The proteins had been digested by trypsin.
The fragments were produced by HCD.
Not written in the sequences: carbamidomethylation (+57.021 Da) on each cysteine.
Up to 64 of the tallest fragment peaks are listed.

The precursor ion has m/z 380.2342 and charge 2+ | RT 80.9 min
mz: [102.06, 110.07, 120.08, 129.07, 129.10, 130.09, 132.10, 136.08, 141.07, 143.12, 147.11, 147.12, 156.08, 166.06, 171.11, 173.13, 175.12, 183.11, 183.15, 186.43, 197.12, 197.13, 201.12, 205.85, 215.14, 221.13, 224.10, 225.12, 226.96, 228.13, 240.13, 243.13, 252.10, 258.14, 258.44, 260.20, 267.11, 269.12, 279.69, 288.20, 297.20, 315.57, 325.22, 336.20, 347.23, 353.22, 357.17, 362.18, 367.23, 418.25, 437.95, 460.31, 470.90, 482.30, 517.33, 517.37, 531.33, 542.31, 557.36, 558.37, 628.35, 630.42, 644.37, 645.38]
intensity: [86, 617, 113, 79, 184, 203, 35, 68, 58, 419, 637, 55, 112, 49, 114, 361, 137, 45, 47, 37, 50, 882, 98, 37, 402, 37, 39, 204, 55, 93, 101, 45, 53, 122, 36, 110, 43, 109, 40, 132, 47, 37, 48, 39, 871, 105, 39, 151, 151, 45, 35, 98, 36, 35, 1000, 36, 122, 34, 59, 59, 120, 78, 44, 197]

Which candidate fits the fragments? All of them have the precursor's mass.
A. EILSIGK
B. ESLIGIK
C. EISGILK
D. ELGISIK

Option D, ELGISIK. Match counts for b and y ions: 4 for A, 3 for B, 5 for C and 7 for D.

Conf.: high
Runners-up: ELGISLK - very low
What each peak is (first sequence):
* 102.06 = a1+
* 129.10 = y1-H2O+
* 130.09 = y1-NH3+
* 147.11 = y1+
* 215.14 = a2+
* 225.12 = b2-H2O+
* 240.13 = internal GIS-H2O
* 243.13 = b2+
* 258.14 = internal GIS
* 260.20 = y2+
* 347.23 = y3+
* 460.31 = y4+
* 517.33 = y5+
* 630.42 = y6+